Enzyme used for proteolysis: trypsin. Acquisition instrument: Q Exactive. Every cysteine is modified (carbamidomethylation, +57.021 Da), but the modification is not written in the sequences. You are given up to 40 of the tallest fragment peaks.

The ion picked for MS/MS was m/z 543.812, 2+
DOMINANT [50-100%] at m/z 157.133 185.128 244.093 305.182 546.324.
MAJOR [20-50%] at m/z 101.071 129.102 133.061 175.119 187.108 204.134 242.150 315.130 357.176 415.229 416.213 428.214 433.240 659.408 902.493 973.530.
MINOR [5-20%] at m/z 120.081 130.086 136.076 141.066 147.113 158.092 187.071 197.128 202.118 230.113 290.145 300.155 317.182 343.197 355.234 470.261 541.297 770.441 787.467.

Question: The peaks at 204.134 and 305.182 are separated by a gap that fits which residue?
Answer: Gap 101.048: threonine (T), residue mass 101.048.

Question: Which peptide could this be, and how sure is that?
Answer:
1) IADQIIQTGK [99%]

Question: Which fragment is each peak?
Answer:
101.071,imm Q
129.102,y1-H2O+
130.086,y1-NH3+
147.113,y1+
157.133,a2+
185.128,b2+
187.071,internal-AD
187.108,y2-NH3+
202.118,internal-QT-CO
204.134,y2+
230.113,internal-QT
242.150,internal-QI
244.093,internal-DQ
300.155,b3+
305.182,y3+
315.130,internal-ADQ
343.197,internal-IQT
355.234,internal-QII
357.176,internal-DQI
415.229,y4-H2O+
416.213,y4-NH3+
428.214,b4+
433.240,y4+
470.261,internal-DQII
541.297,b5+
546.324,y5+
659.408,y6+
770.441,y7-NH3+
787.467,y7+
902.493,y8+
973.530,y9+

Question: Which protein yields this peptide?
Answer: PDZ/DHR/GLGF (Synpcc7942_1101, Q31P88), residues 265 to 274.

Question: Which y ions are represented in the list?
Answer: y1, y2, y3, y4, y5, y6, y7, y8 and y9.

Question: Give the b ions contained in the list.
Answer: b2, b3, b4 and b5.

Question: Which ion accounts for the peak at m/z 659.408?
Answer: Ion y6+ is the peak at m/z 659.408: the last 6 residues (IIQTGK), charge 1+.